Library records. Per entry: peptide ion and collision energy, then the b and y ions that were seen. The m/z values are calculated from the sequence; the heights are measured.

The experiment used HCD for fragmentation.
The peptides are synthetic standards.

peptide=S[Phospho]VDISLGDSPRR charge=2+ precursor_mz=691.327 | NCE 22
"175.119","7" [y1]
"382.101","2" [b3]
"400.722","6" [y7 2+]
"428.273","4" [y3]
"444.238","43" [y8 2+]
"495.185","12" [b4]
"500.780","100" [y9 2+]
"515.305","77" [y4]
"558.294","60" [y10 2+]
"582.217","5" [b5]
"607.828","81" [y11 2+]
"687.353","11" [y6]
"695.301","2" [b6]
"800.437","2" [y7]
"867.350","22" [b8]
"887.469","4" [y8]
"1207.535","3" [b11]

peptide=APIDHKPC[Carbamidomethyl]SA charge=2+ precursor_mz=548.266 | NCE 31
"169.097","29" [b2]
"177.087","4" [y2]
"282.181","4" [b3]
"337.118","4" [y3]
"350.166","4" [y6 2+]
"397.208","11" [b4]
"407.679","7" [y7 2+]
"434.170","32" [y4]
"460.226","7" [b8 2+]
"464.221","11" [y8 2+]
"503.742","21" [b9 2+]
"512.748","100" [y9 2+]
"534.267","8" [b5]
"562.265","16" [y5]
"662.362","9" [b6]
"699.324","24" [y6]
"814.351","37" [y7]
"927.435","26" [y8]
"1024.488","4" [y9]

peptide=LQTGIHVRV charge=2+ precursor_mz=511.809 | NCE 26
"242.150","40" [b2]
"255.661","1" [y4 2+]
"274.187","7" [y2]
"340.714","2" [y6 2+]
"343.198","6" [b3]
"373.256","7" [y3]
"391.238","22" [y7 2+]
"400.219","3" [b4]
"453.269","7" [b8 2+]
"455.267","13" [y8 2+]
"510.315","21" [y4]
"513.303","2" [b5]
"623.399","5" [y5]
"650.362","4" [b6]
"680.420","26" [y6]
"749.430","3" [b7]
"781.468","100" [y7]
"909.526","4" [y8]

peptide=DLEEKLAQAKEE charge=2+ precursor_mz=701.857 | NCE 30
"148.060","8" [y1]
"229.118","100" [b2]
"277.103","19" [y2]
"358.161","54" [b3]
"405.198","60" [y3]
"458.759","7" [y8 2+]
"464.243","11" [b8 2+]
"476.235","50" [y4]
"487.203","25" [b4]
"523.280","17" [y9 2+]
"587.801","31" [y10 2+]
"604.294","25" [y5]
"615.298","15" [b5]
"628.330","68" [b11 2+]
"644.343","33" [y11 2+]
"675.331","61" [y6]
"728.383","39" [b6]
"788.415","39" [y7]
"799.420","42" [b7]
"916.510","33" [y8]
"927.478","33" [b8]
"998.515","37" [b9]
"1045.552","31" [y9]
"1126.610","15" [b10]
"1174.595","24" [y10]